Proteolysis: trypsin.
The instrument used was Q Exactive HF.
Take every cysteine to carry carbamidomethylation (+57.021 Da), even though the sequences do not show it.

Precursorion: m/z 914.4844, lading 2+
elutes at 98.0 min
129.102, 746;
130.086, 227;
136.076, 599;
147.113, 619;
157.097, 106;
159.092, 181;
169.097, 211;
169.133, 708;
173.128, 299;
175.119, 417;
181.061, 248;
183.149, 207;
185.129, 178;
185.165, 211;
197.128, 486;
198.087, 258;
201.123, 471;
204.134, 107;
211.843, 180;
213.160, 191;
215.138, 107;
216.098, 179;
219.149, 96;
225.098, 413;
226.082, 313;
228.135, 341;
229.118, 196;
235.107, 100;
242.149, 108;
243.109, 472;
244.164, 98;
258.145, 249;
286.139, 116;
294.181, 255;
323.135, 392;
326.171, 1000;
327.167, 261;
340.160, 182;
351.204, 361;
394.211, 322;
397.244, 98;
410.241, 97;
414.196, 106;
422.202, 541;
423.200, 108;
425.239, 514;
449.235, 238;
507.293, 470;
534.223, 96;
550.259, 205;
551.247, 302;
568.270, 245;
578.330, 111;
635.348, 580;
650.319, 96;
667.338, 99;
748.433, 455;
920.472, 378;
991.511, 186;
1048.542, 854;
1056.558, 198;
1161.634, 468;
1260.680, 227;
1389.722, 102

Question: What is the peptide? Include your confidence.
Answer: QNPVEVIGAGDIGAGVGFK
P(correct): 0.99

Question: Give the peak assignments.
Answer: y1 = 147.11 | y2 = 294.18 | y3 = 351.20 | y5 = 507.29 | y6 = 578.33 | y7 = 635.35 | y8 = 748.43 | y10 = 920.47 | y11 = 991.51 | y12 = 1048.54 | y13 = 1161.63 | y14 = 1260.68 | y15 = 1389.72 | b2 = 243.11 | b3 = 340.16 | b5 = 568.27 | b6 = 667.34 | y1-H2O = 129.10 | y1-NH3 = 130.09 | b2-H2O = 225.10 | b2-NH3 = 226.08 | b3-NH3 = 323.14 | b4-NH3 = 422.20 | b5-H2O = 550.26 | b5-NH3 = 551.25 | b6-NH3 = 650.32 | int GV = 157.10 | int PV-CO = 169.13 | int VI-CO = 185.17 | int PV = 197.13 | int VE-CO = 201.12 | int VI = 213.16 | int AGV = 228.14 | int VE = 229.12 | int IGA = 242.15 | int GDI = 286.14 | int PVE = 326.17 | int PVEV = 425.24